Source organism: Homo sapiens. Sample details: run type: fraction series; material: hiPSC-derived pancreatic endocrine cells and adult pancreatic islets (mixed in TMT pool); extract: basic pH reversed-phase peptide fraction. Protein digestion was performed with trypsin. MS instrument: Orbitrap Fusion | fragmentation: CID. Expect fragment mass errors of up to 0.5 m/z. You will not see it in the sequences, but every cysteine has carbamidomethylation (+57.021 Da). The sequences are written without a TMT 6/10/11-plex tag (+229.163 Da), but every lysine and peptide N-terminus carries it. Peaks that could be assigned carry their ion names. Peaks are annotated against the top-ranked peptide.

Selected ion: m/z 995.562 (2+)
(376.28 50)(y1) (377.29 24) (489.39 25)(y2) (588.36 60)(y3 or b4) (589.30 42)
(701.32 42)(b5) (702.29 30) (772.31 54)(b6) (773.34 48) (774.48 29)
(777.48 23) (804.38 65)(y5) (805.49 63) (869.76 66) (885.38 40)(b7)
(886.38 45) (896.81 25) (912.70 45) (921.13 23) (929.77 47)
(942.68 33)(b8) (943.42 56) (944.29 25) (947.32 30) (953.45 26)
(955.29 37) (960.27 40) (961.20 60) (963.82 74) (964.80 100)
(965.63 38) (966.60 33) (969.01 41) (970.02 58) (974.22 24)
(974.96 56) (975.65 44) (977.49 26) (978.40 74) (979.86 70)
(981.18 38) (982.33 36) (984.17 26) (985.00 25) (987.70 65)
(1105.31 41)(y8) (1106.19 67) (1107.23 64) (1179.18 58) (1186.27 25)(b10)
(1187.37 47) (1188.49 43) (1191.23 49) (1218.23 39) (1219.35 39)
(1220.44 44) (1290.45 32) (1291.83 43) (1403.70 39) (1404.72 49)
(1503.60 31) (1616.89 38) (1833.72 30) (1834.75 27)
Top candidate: ASAELALGEN(deam)SEVLK (prob. 0.60)